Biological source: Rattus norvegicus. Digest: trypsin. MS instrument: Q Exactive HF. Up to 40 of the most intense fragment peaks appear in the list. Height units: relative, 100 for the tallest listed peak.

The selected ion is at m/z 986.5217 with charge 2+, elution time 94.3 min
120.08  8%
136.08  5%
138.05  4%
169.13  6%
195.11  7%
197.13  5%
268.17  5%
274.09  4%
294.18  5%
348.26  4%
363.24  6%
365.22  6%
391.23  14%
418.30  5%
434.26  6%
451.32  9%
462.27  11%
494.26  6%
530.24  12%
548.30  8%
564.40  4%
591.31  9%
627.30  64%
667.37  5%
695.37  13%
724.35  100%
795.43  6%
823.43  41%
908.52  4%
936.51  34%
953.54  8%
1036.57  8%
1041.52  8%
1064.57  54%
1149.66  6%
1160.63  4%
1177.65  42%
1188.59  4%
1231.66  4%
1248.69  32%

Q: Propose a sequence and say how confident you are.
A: (+304.21)-ENFQLQLAPPPVAED
Chance of being right: 0.99
Also possible: n/a

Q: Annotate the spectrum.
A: 120.08 [imm(F)] | 169.13 [PV-CO internal] | 195.11 [PP internal] | 197.13 [PV internal] | 268.17 [PVA internal] | 294.18 [PPV internal] | 365.22 [PPVA internal] | 391.23 [PPPV internal] | 434.26 [b1] | 462.27 [PPPVA internal] | 494.26 [PPVAE internal] | 530.24 [y5] | 548.30 [b2] | 591.31 [PPPVAE internal] | 627.30 [y6] | 667.37 [a3] | 695.37 [b3] | 724.35 [y7] | 795.43 [a4] | 823.43 [b4] | 908.52 [a5] | 936.51 [b5] | 1036.57 [a6] | 1064.57 [b6] | 1149.66 [a7] | 1160.63 [b7-NH3] | 1177.65 [b7] | 1231.66 [b8-NH3] | 1248.69 [b8]

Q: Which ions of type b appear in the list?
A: b1, b2, b3, b4, b5, b6, b7 and b8.

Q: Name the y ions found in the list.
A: y5, y6 and y7.

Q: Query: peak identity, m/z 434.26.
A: m/z 434.26 represents b1, namely the first residue (E), charge 1+.

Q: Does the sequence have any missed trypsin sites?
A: No missed cleavages.